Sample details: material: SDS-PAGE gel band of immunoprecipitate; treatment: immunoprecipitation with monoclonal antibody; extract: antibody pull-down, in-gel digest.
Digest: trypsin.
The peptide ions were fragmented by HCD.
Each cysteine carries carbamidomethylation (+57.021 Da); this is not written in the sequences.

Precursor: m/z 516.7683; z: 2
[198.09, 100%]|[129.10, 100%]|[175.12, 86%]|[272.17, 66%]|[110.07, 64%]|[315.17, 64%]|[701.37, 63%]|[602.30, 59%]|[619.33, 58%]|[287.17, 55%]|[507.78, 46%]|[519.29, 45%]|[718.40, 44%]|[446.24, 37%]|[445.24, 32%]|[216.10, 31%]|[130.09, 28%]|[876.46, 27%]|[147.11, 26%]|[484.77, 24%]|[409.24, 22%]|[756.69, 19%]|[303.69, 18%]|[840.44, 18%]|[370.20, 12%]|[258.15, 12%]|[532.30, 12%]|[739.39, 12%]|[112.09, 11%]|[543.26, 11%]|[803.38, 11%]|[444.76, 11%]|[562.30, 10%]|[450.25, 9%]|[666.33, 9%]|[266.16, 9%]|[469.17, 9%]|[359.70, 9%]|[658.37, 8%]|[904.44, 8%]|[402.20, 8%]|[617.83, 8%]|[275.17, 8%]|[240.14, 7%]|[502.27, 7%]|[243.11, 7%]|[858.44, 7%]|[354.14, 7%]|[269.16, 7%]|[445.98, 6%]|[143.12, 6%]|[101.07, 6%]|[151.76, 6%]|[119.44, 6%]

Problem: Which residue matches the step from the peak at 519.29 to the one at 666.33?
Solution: The spacing of 147.04 matches methionine (M) with oxidation, whose residue mass is 147.04.

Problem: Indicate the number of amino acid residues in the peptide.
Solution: 8 residues in total.

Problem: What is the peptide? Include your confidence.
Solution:
- KTHM[+15.9949]PFQK, probability 0.99

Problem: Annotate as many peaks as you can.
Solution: 147.11 -> y1 +K, 275.17 -> y2 +Q, 519.29 -> y4 +PF, 666.33 -> y5 +M[+15.9949], 803.38 -> y6 +H, 402.20 -> y6++, 904.44 -> y7 +T, 129.10 -> y1-H2O, 130.09 -> y1-NH3, 258.15 -> y2-NH3, 502.27 -> y4-NH3, 739.39 -> y6-CH4SO, 370.20 -> y6-CH4SO++, 840.44 -> y7-CH4SO, 450.25 -> b4-CH4SO, 484.77 -> prec-CH4SO++, 101.07 -> Imm-Q, 110.07 -> Imm-H

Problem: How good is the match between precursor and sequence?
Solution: Error in ppm: -0.2 (calculated m/z 516.7684).